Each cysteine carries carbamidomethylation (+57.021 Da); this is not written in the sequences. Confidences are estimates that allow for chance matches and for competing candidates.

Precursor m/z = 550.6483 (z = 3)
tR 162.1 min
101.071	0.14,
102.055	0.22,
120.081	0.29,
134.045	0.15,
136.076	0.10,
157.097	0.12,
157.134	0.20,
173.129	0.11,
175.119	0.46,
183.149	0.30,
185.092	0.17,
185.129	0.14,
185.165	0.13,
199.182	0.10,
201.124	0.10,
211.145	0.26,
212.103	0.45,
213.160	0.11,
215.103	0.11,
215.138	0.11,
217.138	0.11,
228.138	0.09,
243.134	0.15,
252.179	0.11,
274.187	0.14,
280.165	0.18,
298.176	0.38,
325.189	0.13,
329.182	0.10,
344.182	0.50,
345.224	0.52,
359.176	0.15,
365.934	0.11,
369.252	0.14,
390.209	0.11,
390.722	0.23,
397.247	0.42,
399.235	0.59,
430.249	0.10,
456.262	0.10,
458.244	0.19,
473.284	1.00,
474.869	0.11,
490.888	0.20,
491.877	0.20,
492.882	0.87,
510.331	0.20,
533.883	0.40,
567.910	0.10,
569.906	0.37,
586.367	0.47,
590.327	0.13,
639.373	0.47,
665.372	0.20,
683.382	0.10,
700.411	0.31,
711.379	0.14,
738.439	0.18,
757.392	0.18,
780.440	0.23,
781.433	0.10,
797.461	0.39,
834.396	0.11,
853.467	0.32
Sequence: SPLVLEVDPNIQAVR - 99%
Mods: none
Species: Homo sapiens
Neutral mass: 1648.923 Da
Peaks accounted for: imm Q = 101.071 | imm E = 102.055 | a2 = 157.097 | y1 = 175.119 | internal PL-28 = 183.149 | b2 = 185.092 | internal LV-28 = 185.165 | internal PL = 211.145 | internal PN = 212.103 | internal LV = 213.160 | internal VD = 215.103 | internal LE-28 = 215.138 | internal LE = 243.134 | y2 = 274.187 | b3-18 = 280.165 | b3 = 298.176 | internal PNI = 325.189 | y3 = 345.224 | a4 = 369.252 | y7-17(2+) = 390.722 | b4 = 397.247 | y7(2+) = 399.235 | y4-17 = 456.262 | y4 = 473.284 | b5 = 510.331 | y5 = 586.367 | b6 = 639.373 | y6-17 = 683.382 | y6 = 700.411 | b7 = 738.439 | y7-17 = 780.440 | y7 = 797.461 | b8 = 853.467

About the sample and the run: The sample material stems from Homo sapiens. Recorded for this sample: material: breast tumour tissue (FFPE) spiked with super-SILAC mix. The spectra were recorded with HCD fragmentation.